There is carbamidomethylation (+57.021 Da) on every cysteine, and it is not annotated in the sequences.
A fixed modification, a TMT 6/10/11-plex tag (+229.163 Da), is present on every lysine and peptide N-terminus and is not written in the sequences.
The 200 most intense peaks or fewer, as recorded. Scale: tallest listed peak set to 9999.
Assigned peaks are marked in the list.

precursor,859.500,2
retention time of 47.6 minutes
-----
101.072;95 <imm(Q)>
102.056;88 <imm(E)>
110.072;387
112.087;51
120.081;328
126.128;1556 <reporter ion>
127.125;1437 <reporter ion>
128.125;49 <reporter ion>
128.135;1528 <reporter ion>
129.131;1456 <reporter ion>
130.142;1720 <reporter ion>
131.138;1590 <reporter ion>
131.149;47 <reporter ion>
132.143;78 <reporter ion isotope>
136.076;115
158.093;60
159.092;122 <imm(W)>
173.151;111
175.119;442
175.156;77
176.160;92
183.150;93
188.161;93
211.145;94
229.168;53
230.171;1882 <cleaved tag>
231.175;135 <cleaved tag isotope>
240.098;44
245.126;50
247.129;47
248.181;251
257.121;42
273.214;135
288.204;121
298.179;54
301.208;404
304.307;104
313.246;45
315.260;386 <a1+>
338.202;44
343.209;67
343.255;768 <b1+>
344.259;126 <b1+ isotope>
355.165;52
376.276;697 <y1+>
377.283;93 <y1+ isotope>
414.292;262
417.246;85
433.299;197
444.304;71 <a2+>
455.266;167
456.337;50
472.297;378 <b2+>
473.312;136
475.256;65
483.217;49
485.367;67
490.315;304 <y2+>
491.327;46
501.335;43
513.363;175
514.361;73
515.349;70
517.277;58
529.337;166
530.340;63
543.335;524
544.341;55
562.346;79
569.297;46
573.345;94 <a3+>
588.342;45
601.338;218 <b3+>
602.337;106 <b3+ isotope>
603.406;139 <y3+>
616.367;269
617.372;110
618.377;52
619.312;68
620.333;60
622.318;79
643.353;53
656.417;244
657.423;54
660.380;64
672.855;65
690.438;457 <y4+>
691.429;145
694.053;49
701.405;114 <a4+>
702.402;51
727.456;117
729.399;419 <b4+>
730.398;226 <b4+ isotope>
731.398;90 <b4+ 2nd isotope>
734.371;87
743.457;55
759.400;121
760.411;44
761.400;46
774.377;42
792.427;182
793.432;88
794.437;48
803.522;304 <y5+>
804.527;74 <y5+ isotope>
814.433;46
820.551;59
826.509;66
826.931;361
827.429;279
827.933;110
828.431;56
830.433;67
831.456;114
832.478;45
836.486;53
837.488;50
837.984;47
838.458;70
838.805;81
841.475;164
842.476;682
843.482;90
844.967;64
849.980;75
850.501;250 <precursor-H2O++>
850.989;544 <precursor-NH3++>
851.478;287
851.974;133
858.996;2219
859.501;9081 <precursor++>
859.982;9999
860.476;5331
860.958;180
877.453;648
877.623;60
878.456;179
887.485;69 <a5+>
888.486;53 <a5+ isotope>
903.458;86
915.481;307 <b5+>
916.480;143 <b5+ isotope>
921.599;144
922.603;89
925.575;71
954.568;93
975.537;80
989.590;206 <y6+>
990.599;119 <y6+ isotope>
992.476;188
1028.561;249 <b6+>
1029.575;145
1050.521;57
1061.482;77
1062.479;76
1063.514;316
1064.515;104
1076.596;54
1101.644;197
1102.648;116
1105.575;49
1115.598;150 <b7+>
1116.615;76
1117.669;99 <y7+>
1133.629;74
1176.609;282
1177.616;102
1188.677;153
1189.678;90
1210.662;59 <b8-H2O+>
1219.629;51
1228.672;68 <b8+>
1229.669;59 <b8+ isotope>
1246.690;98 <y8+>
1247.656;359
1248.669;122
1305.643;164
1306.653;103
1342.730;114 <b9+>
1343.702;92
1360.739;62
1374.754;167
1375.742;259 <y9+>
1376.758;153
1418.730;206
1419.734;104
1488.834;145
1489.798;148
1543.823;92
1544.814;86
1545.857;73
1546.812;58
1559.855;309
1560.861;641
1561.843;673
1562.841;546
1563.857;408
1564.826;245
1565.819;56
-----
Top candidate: LEEQWLSLNK
Estimated confidence: 99%
Alternative assignments: none in contention
Formula: C73[13C]8H130N16[15N]2O22; Bonds covered: 9 of 9; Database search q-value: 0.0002; Neutral mass: 1716.985 Da; Residues whose order the peaks leave open: none

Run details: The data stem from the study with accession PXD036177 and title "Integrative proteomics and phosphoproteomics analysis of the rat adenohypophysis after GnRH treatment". Species of origin: Rattus norvegicus. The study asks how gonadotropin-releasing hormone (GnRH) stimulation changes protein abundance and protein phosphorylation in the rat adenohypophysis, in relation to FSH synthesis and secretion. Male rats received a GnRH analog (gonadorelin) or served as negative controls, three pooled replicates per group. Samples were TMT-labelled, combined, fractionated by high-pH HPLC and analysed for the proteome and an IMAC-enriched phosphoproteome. Sample details: material: adenohypophysis; multiplexed conditions: negative control and GnRH (gonadorelin) treated. Digestion enzyme: trypsin. The spectra come from Q Exactive HF, and fragmentation was by HCD.